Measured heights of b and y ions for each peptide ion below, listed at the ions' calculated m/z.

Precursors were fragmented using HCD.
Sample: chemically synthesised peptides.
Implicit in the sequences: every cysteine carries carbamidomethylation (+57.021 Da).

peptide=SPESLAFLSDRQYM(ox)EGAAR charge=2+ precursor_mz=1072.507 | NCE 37
<peak mz="175.119" i="94"/> <y1>
<peak mz="185.092" i="39"/> <b2>
<peak mz="246.156" i="12"/> <y2>
<peak mz="314.135" i="71"/> <b3>
<peak mz="317.193" i="5"/> <y3>
<peak mz="374.215" i="100"/> <y4>
<peak mz="401.167" i="45"/> <b4>
<peak mz="503.257" i="21"/> <y5>
<peak mz="514.251" i="16"/> <b5>
<peak mz="549.261" i="22"/> <y9^2>
<peak mz="585.288" i="31"/> <b6>
<peak mz="602.304" i="4"/> <b11^2>
<peak mz="732.356" i="13"/> <b7>
<peak mz="845.440" i="11"/> <b8>
<peak mz="941.415" i="5"/> <y8>
<peak mz="1203.600" i="12"/> <b11>
<peak mz="1331.659" i="35"/> <b12>
<peak mz="1494.722" i="6"/> <b13>

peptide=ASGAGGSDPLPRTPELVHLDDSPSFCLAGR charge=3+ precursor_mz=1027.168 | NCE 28
<peak mz="159.076" i="5"/> <b2>
<peak mz="175.119" i="13"/> <y1>
<peak mz="216.098" i="13"/> <b3>
<peak mz="232.140" i="6"/> <y2>
<peak mz="287.135" i="12"/> <b4>
<peak mz="303.178" i="8"/> <y3>
<peak mz="344.156" i="6"/> <b5>
<peak mz="401.178" i="3"/> <b6>
<peak mz="416.262" i="5"/> <y4>
<peak mz="454.226" i="3"/> <y8^2>
<peak mz="576.292" i="10"/> <y5>
<peak mz="603.237" i="35"/> <b8>
<peak mz="697.339" i="7"/> <b15^2>
<peak mz="723.361" i="7"/> <y6>
<peak mz="737.841" i="81"/> <y13^2>
<peak mz="753.881" i="17"/> <b16^2>
<peak mz="787.375" i="9"/> <y14^2>
<peak mz="803.415" i="12"/> <b17^2>
<peak mz="810.393" i="8"/> <y7>
<peak mz="813.374" i="11"/> <b10>
<peak mz="843.917" i="7"/> <y15^2>
<peak mz="871.945" i="58"/> <b18^2>
<peak mz="907.445" i="69"/> <y8>
<peak mz="908.438" i="32"/> <y16^2>
<peak mz="910.427" i="4"/> <b11>
<peak mz="928.487" i="29"/> <b19^2>
<peak mz="956.965" i="7"/> <y17^2>
<peak mz="986.000" i="19"/> <b20^2>
<peak mz="994.477" i="90"/> <y9>
<peak mz="1007.489" i="3"/> <y18^2>
<peak mz="1043.514" i="25"/> <b21^2>
<peak mz="1066.528" i="5"/> <b12>
<peak mz="1087.030" i="16"/> <b22^2>
<peak mz="1109.504" i="49"/> <y10>
<peak mz="1134.066" i="24"/> <y20^2>
<peak mz="1135.556" i="4"/> <b23^2>
<peak mz="1167.575" i="9"/> <b13>
<peak mz="1190.608" i="3"/> <y21^2>
<peak mz="1224.531" i="100"/> <y11>
<peak mz="1239.134" i="69"/> <y22^2>
<peak mz="1296.647" i="7"/> <y23^2>
<peak mz="1332.622" i="3"/> <b26^2>
<peak mz="1337.615" i="72"/> <y12>
<peak mz="1340.163" i="4"/> <y24^2>
<peak mz="1393.671" i="12"/> <b15>
<peak mz="1397.185" i="12"/> <y26^2>
<peak mz="1474.674" i="27"/> <y13>
<peak mz="1506.755" i="12"/> <b16>
<peak mz="1573.743" i="4"/> <y14>
<peak mz="1605.823" i="43"/> <b17>

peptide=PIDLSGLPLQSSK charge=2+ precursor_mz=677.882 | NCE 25
<peak mz="147.113" i="10"/> <y1>
<peak mz="211.144" i="58"/> <b2>
<peak mz="234.145" i="7"/> <y2>
<peak mz="321.177" i="17"/> <y3>
<peak mz="326.171" i="76"/> <b3>
<peak mz="439.255" i="47"/> <b4>
<peak mz="449.235" i="8"/> <y4>
<peak mz="526.287" i="29"/> <b5>
<peak mz="562.320" i="4"/> <y5>
<peak mz="583.309" i="11"/> <b6>
<peak mz="629.356" i="4"/> <y12^2>
<peak mz="659.372" i="100"/> <y6>
<peak mz="696.393" i="32"/> <b7>
<peak mz="772.456" i="14"/> <y7>
<peak mz="829.478" i="52"/> <y8>
<peak mz="916.510" i="81"/> <y9>
<peak mz="1029.594" i="22"/> <y10>
<peak mz="1034.588" i="5"/> <b10>
<peak mz="1144.621" i="85"/> <y11>
<peak mz="1257.705" i="10"/> <y12>